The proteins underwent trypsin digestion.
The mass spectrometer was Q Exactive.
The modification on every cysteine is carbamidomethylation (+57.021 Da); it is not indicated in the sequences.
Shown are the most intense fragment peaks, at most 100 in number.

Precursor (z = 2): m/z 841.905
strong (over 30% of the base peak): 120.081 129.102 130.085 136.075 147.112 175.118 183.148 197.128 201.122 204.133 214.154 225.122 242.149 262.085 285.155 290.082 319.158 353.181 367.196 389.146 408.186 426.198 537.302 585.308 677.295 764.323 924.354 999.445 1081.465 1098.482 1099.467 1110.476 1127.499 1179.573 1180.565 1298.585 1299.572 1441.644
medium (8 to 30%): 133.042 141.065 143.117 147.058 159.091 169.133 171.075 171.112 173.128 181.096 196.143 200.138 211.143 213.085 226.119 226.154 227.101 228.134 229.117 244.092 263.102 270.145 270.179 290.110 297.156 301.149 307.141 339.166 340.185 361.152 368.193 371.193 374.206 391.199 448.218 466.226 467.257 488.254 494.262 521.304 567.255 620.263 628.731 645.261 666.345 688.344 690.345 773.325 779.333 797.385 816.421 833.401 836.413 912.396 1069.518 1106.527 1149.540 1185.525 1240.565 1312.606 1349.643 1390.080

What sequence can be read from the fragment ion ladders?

Taking the precursor at m/z 841.905 with its charge of 2+, we get a neutral mass of 1681.795 Da.

y ions: C-terminus first, starting mass water plus a proton (19.018):
y1 147.112: +128.094 = K
y2 204.133: +57.021 = G
y3 367.196: +163.063 = Y
y5 537.302: +170.106 = possibly A + V, or G + L/I (order not shown)
y6 666.345: +129.043 = E
y7 797.385: +131.040 = M
y8 912.396: +115.011 = D
y9 999.445: +87.049 = S
y10 1127.499: +128.054 = Q
y11 1240.565: +113.066 = L/I
y13 1441.644: +201.079 = possibly N + S (order not shown)
Last y -> MH+ (whole peptide): 241.16 = possibly L/I + Q (order not shown)

Combined: [gap 241.16][gap 201.079]LQSDME[gap 170.106]YGK. These steps give only the mass of each gap. Read L as L or I.

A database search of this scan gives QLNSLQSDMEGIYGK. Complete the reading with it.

241.16: QL, 241.143 by calculation
201.079: NS, 201.075 by calculation
170.106: GI, 170.106 by calculation
Its calculated mass is 1681.798 Da, and the precursor gives 1681.795.

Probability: 99%
Annotation:
129.102  y1-H2O
130.085  y1-NH3
136.075  imm(Y)
147.112  y1
204.133  y2
214.154  a2
225.122  b2-NH3
242.149  b2
339.166  b3-NH3
367.196  y3
426.198  b4-NH3
537.302  y5
666.345  y6
797.385  y7
833.401  precursor-NH3++
912.396  y8
999.445  y9
1110.476  y10-NH3
1127.499  y10
1185.525  b11-H2O
1240.565  y11
1298.585  b12-H2O
1299.572  b12-NH3
1441.644  y13